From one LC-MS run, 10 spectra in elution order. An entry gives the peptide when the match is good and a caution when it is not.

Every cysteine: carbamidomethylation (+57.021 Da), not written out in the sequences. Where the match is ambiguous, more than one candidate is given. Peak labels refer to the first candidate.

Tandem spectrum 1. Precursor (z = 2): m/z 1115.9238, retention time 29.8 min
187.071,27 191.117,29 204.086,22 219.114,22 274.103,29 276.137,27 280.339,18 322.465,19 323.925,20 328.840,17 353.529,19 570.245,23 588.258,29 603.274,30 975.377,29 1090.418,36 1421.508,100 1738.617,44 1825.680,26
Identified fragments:
* 187.071 = internal GE
* 191.117 = a(2)
* 219.114 = b(2)
* 274.103 = internal GES
* 276.137 = b(3)
* 570.245 = y(5)-18
* 588.258 = y(5)
* 975.377 = y(8)
* 1090.418 = y(9)
* 1421.508 = y(12)
* 1738.617 = y(15)
* 1825.680 = y(16)
Possible identities:
#1 AFGESSTESDEDEEEGCSHK as its M+1 isotope (fairly confident, 90%)
Cleavages seen: 8 of 19

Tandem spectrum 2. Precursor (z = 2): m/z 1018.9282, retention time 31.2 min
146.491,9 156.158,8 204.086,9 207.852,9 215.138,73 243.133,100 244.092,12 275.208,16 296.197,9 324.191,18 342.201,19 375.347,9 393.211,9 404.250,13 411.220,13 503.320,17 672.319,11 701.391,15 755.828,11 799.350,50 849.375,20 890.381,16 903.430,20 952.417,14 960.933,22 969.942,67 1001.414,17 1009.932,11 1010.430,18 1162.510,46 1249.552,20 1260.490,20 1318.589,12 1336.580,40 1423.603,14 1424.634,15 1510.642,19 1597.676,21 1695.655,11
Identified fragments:
* 215.138 = a(2)
* 243.133 = b(2)
* 275.208 = y(2)
* 324.191 = b(3)-18
* 342.201 = b(3)
* 404.250 = y(3)
* 411.220 = b(4)-18
* 503.320 = y(4)
* 672.319 = b(7)-18
* 701.391 = y(6)-98
* 755.828 = y(15)-98(2+)
* 799.350 = y(6)
* 903.430 = y(8)-98
* 969.942 = precursor-98(2+)
* 1001.414 = y(8)
* 1009.932 = precursor-18(2+)
* 1010.430 = precursor-17(2+)
* 1162.510 = y(11)-98
* 1249.552 = y(12)-98
* 1260.490 = y(11)
* 1336.580 = y(13)-98
* 1423.603 = y(14)-98
* 1510.642 = y(15)-98
* 1597.676 = y(16)-98
* 1695.655 = y(16)
Possible identities:
#1 ELVSSSSSGSDSDS(+79.97)EVEKK (leaning, 65%)
#2 ELVSSSSSGSDS(+79.97)DSEVEKK (doubtful, 30%)
The site of the modification is ambiguous.

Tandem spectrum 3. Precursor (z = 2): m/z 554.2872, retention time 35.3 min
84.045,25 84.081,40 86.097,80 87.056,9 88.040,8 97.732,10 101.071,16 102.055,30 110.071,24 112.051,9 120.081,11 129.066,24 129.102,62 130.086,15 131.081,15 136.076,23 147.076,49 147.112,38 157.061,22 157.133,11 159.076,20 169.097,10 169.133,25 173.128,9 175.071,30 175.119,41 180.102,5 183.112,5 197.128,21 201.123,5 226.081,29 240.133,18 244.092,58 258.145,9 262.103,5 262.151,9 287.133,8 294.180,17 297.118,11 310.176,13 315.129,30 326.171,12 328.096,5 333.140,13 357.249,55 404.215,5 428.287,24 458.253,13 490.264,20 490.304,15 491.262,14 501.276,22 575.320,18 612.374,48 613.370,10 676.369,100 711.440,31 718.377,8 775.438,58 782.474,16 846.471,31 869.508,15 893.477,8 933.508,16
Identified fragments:
* 84.081 = immonium K-17
* 86.097 = immonium L/I
* 129.102 = y(1)-18
* 130.086 = y(1)-17
* 131.081 = internal SA-28
* 147.076 = a(2)
* 147.112 = y(1)
* 157.061 = b(2)-18
* 159.076 = internal SA
* 169.097 = internal AP
* 173.128 = internal VT-28
* 175.071 = b(2)
* 183.112 = internal VT-18
* 201.123 = internal VT
* 240.133 = internal SAV-18
* 244.092 = b(3)-18
* 258.145 = internal SAV
* 262.103 = b(3)
* 315.129 = b(4)-18
* 333.140 = b(4)
* 357.249 = y(3)
* 428.287 = y(4)
* 458.253 = y(9)-18(2+)
* 575.320 = y(5)
* 612.374 = y(6)-64
* 676.369 = y(6)
* 711.440 = y(7)-64
* 775.438 = y(7)
* 782.474 = y(8)-64
* 846.471 = y(8)
* 869.508 = y(9)-64
* 933.508 = y(9)
Possible identities:
#1 SSSAVTM(+15.99)APIK (confident, 99%)
Cleavages seen: 8 of 10

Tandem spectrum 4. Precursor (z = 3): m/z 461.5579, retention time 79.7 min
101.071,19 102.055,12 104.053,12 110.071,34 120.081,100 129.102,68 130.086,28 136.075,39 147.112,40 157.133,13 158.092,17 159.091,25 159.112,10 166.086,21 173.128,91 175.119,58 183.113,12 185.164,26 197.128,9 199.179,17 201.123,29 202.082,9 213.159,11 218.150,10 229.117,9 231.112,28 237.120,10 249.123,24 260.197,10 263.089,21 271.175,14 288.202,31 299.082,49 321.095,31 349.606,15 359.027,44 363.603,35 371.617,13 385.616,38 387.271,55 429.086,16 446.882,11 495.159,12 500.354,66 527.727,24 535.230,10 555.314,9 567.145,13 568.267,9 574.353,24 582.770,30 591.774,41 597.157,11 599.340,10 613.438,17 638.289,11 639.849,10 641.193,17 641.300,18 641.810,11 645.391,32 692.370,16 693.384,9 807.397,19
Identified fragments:
* 101.071 = immonium Q
* 102.055 = immonium E
* 158.092 = y(1)-17
* 175.119 = y(1)
* 271.175 = y(2)-17
* 288.202 = y(2)
* 387.271 = y(3)
* 500.354 = y(4)
* 613.438 = y(5)
Possible identities:
#1 TSGNQDEILVIR with a calcium ion in place of two protons (+37.947 Da) (unlocalised) (fairly confident, 90%)

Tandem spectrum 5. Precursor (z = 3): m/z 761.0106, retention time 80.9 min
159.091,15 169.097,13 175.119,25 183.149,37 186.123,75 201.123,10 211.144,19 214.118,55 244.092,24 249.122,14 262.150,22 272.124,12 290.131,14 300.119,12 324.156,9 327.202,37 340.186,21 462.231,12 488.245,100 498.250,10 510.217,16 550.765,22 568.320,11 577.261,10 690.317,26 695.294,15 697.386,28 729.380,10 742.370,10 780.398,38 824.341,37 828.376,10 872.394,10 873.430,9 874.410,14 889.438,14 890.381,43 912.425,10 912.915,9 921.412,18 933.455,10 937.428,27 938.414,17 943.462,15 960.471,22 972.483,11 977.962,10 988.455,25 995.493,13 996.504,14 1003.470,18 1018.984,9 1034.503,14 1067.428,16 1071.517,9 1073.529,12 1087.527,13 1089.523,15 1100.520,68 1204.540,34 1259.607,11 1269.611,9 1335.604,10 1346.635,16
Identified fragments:
* 175.119 = y(1)
* 244.092 = b(2)
* 262.150 = y(2)
* 300.119 = internal SDP
* 324.156 = internal PPE
* 340.186 = internal ELP
* 488.245 = y(4)
* 510.217 = internal PPEAD
* 550.765 = y(10)(2+)
* 890.381 = y(8)
* 912.915 = y(17)-18(2+)
* 1003.470 = y(9)
* 1018.984 = y(19)(2+)
* 1067.428 = b(10)
* 1100.520 = y(10)
Possible identities:
#1 DQPPEADGQELPLEASDPESR as its M+1 isotope (fairly confident, 90%)
Cleavages seen: 8 of 20

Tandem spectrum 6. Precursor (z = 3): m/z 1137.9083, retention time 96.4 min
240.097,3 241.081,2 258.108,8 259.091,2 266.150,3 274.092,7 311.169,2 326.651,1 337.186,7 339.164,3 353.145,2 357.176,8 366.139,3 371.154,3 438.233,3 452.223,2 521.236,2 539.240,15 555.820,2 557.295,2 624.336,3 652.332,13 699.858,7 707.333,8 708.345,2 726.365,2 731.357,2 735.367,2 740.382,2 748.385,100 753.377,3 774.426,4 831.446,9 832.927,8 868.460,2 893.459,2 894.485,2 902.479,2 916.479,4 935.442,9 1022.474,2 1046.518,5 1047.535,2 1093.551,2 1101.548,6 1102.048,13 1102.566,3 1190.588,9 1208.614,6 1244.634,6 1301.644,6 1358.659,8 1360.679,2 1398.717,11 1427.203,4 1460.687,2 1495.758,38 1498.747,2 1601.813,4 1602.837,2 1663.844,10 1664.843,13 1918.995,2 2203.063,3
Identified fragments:
* 240.097 = b(2)-18
* 241.081 = b(2)-17
* 258.108 = b(2)
* 266.150 = internal PPA
* 337.186 = internal PPAA
* 339.164 = b(3)-18
* 357.176 = b(3)
* 371.154 = internal PADS
* 438.233 = b(4)-18
* 539.240 = internal PPAASD
* 557.295 = b(5)
* 699.858 = y(16)(2+)
* 748.385 = y(17)(2+)
* 774.426 = y(8)
* 831.446 = y(9)
* 893.459 = b(9)
* 902.479 = y(10)
* 916.479 = y(21)(2+)
* 1046.518 = y(12)
* 1101.548 = y(25)(2+)
* 1102.048 = y(25)(2+) isotope
* 1190.588 = b(12)-18
* 1208.614 = b(12)
* 1244.634 = y(14)
* 1301.644 = y(15)
* 1398.717 = y(16)
* 1427.203 = y(32)(2+)
* 1495.758 = y(17)
* 1663.844 = y(19)
* 1664.843 = y(19) isotope
* 1918.995 = y(22)
Possible identities:
#1 EQVVTPPAASDIPADSPAPAPPGPTGSAGPPGPPGPR as its M+2 isotope (fairly confident, 90%)
Cleavages seen: 16 of 36

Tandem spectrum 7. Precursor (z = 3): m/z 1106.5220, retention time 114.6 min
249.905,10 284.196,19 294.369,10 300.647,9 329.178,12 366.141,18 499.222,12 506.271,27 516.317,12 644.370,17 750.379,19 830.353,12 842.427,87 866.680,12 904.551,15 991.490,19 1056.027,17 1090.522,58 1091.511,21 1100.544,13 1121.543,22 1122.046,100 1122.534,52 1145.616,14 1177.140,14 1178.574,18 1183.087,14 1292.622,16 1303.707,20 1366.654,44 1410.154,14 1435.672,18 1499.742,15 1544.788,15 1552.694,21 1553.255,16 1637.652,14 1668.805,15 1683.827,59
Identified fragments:
* 499.222 = b(5)
* 506.271 = y(4)
* 750.379 = y(14)(2+)
* 830.353 = b(8)-18
* 842.427 = y(16)(2+)
* 991.490 = y(19)(2+)
* 1056.027 = y(20)(2+)
* 1090.522 = y(10)
* 1121.543 = y(21)(2+)
* 1366.654 = y(25)(2+)
* 1410.154 = y(26)(2+)
* 1499.742 = y(14)
* 1552.694 = y(29)(2+)
* 1683.827 = y(16)
Possible identities:
#1 NVGNNSFN(+0.98)DIMEANLPSPSPKPTPSSDMTVR (tentative, 40%)
#2 NVGNNSFNDIMEANLPSPSPKPTPSSDMTVR as its M+1 isotope (doubtful, 20%)
#3 NVGNNSFNDIMEAN(+0.98)LPSPSPKPTPSSDMTVR (doubtful, 10%)

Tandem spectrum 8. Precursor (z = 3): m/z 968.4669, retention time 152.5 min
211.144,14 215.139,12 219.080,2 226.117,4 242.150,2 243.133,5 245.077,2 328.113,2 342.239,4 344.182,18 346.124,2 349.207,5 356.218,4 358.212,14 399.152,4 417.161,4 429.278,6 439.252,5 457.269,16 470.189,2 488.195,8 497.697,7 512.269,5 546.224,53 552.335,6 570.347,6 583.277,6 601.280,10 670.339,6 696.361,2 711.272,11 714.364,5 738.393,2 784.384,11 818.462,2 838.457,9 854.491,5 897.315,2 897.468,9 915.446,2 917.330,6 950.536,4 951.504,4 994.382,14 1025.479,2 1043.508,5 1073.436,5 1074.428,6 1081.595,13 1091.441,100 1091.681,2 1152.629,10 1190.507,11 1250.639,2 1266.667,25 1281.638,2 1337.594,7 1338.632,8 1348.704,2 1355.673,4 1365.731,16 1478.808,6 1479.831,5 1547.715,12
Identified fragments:
* 211.144 = internal PL
* 242.150 = internal AGL
* 245.077 = b(2)
* 328.113 = b(3)-18
* 346.124 = b(3)
* 358.212 = internal PLF
* 399.152 = b(4)-18
* 417.161 = b(4)
* 470.189 = b(5)-18
* 488.195 = b(5)
* 497.697 = y(9)(2+)
* 546.224 = y(10)(2+)
* 583.277 = b(6)-18
* 601.280 = b(6)
* 696.361 = b(7)-18
* 711.272 = y(6)
* 714.364 = b(7)
* 915.446 = b(9)
* 994.382 = y(9)
* 1025.479 = b(11)-18
* 1043.508 = b(11)
* 1073.436 = y(10)-18
* 1074.428 = y(10)-17
* 1091.441 = y(10)
* 1190.507 = y(11)
* 1337.594 = y(12)
* 1355.673 = b(15)
* 1547.715 = y(14)
Possible identities:
#1 DETAALLNSAGLGAAPLFVPPADCSSSDR as its M+1 isotope (confident, 99%)
Cleavages seen: 14 of 28

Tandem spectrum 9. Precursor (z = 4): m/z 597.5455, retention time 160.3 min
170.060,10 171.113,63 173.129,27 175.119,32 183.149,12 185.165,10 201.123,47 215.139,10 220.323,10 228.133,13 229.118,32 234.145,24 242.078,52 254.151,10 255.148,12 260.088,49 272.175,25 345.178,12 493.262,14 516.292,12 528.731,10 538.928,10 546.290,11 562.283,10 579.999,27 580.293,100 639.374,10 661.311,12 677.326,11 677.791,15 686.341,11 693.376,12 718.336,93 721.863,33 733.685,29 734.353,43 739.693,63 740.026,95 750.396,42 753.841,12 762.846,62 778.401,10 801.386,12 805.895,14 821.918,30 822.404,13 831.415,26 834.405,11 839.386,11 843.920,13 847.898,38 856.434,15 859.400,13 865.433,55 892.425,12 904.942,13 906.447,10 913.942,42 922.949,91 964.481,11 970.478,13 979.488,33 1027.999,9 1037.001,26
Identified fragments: no assignments
Possible identities: not identified

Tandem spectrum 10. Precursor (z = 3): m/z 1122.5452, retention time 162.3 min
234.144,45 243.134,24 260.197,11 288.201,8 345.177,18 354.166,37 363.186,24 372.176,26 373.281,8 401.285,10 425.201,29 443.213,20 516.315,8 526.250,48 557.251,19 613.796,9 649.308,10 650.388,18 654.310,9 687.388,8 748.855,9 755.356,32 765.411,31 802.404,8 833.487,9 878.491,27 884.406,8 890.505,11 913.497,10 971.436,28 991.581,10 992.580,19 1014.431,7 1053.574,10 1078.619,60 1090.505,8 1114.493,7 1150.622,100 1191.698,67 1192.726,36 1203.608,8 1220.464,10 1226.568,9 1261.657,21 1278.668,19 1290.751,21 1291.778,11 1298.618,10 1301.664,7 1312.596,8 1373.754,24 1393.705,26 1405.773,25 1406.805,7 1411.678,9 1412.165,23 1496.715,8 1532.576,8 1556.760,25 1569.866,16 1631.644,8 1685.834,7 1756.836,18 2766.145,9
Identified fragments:
* 288.201 = y(2)
* 401.285 = y(3)
* 516.315 = y(4)
* 833.487 = y(7)
* 890.505 = y(8)
* 1053.574 = y(9)
* 1150.622 = y(10)
* 1261.657 = y(11)-17
* 1278.668 = y(11)
* 1312.596 = b(14)
* 1393.705 = y(12)
* 1496.715 = b(16)
* 1556.760 = y(13)
* 1685.834 = y(14)
* 1756.836 = y(15)
Possible identities:
#1 AQPPCGGTVNSSGVLALAEYDQPYGGFLDILR (fairly confident, 90%)
Cleavages seen: 14 of 31

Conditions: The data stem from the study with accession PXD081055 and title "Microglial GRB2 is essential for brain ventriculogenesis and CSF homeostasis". Source organism: Mus musculus. Digestion: trypsin. These are HCD spectra acquired on Q Exactive Plus.